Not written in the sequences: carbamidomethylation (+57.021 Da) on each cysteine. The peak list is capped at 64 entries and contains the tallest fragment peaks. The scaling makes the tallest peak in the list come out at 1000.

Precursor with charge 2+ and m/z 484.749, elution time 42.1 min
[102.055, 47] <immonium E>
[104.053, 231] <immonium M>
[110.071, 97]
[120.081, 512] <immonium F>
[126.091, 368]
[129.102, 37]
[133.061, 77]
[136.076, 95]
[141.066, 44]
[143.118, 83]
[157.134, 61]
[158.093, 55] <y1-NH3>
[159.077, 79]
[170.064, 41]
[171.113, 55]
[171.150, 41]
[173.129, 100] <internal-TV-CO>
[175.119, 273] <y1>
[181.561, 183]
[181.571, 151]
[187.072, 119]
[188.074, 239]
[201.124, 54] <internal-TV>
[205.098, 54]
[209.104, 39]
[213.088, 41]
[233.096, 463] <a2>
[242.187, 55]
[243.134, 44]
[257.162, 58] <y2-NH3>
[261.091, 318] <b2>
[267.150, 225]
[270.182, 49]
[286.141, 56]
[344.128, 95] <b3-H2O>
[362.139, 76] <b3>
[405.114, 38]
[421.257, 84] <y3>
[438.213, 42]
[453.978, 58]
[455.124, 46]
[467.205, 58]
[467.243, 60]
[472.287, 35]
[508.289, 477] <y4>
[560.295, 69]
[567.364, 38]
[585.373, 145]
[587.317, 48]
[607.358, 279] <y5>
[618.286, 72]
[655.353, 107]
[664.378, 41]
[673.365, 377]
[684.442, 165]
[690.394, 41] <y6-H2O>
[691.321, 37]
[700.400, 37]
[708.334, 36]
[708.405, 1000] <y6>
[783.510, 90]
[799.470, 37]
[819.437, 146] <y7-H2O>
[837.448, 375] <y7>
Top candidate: METVSFVR (99%)
Modifications: none | Molecular formula: C42H69N11O13S | Cleavages seen: 6 of 7 | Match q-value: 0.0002 | Observed mass: 967.483 Da | Order not fixed by the main ion series: F6-V7

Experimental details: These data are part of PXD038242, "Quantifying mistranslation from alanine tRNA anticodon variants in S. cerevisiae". The sample is from Saccharomyces cerevisiae. Conditions of this sample: material: cells; medium: medium lacking leucine and uracil. Peptides were generated by digestion with trypsin. The peptide ions were fragmented by HCD; the mass spectrometer was Orbitrap Eclipse.